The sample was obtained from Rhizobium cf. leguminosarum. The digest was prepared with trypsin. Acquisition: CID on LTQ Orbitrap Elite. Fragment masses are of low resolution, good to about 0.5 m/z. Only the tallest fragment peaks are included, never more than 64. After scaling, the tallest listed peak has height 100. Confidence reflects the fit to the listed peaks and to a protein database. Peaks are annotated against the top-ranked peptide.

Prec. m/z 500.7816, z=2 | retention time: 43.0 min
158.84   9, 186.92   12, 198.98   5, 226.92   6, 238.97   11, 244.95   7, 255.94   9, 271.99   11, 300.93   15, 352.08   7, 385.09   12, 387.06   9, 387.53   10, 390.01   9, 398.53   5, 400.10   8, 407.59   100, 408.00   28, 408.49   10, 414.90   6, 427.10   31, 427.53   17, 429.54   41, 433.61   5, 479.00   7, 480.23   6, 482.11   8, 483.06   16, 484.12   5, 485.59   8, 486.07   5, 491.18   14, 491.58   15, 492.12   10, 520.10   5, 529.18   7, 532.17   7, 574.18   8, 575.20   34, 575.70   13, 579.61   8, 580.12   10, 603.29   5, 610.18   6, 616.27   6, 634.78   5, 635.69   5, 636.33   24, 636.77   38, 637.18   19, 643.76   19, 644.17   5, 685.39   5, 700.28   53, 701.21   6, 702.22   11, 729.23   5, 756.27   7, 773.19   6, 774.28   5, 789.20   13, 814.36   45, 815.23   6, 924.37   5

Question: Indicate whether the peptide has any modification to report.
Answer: Negative.

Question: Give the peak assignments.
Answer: y2 +PR (271.99), y3 +I (385.09), y4 +F (532.17), y5 +A (603.29), y6 +P (700.28), y7 +N (814.36), y7 2+ (407.59), b2 +SV (186.92), b3 +N (300.93), b6 +PAF (616.27), b7 +I (729.23), a2 (158.84), parent-H2O 2+ (491.58), y7 isotope (815.23)

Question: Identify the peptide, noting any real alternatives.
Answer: SVNPAFIPR
Probability: 99%

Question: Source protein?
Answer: Protein nucleotidyltransferase YdiU (ydiU, A0A179BZB5, Rhizobium leguminosarum), residues 435 to 443; it is shared, with other genes numbering 1.

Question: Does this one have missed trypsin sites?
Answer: Count: 0.

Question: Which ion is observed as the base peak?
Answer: The peak at m/z 407.59 belongs to y7 2+, i.e. the last 7 residues (NPAFIPR), charge 2+.